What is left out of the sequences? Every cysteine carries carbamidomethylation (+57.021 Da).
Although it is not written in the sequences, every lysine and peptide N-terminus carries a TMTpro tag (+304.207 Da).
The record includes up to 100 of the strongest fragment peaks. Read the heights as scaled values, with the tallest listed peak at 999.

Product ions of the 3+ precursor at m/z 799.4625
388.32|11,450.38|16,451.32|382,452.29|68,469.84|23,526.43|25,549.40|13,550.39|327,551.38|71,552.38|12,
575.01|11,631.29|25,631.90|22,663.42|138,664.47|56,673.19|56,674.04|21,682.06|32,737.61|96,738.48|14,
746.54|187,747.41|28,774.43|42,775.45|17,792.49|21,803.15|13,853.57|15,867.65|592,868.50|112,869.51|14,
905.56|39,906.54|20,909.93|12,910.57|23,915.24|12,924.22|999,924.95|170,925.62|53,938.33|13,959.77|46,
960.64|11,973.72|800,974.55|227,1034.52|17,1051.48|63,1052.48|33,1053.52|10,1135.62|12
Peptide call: FHFSDLPLTELELVK [99%]
Modified residues: only the fixed ones
Calculated monoisotopic mass: 2395.3648 Da
Precursor error: +0.4 ppm
Cleavages seen: 10 of 14
Neutral mass: 2395.366 Da
Ion assignments: y1+ at 451.32, y2+ at 550.39, y3+ at 663.42, y4+ at 792.49, y5+ at 905.56, b1+ at 452.29, b5++ at 469.84, b6+ at 1051.48, b6++ at 526.43, b8++ at 631.29, b9++ at 682.06, b10++ at 746.54, b12++ at 867.65, b13++ at 924.22, b14++ at 973.72, y4-H2O+ at 774.43, b10-H2O++ at 737.61, y2+ M+1 at 551.38, y4-H2O+ M+1 at 775.45, y5+ M+1 at 906.54, b6+ M+1 at 1052.48

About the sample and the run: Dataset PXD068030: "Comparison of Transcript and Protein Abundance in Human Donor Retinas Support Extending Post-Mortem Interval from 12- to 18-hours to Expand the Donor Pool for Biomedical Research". The sample was prepared from Homo sapiens. The sample: material: retina (macular punch inferior to fovea); mixed in multiplex: post-mortem interval 12 h and 18 h, 7 donors; fraction: high pH fraction 31% acetonitrile. Protease used: trypsin. For these measurements the instrument was Orbitrap Eclipse and fragmentation was done by CID. Fragments were measured at unit resolution, so match them within 0.5 m/z.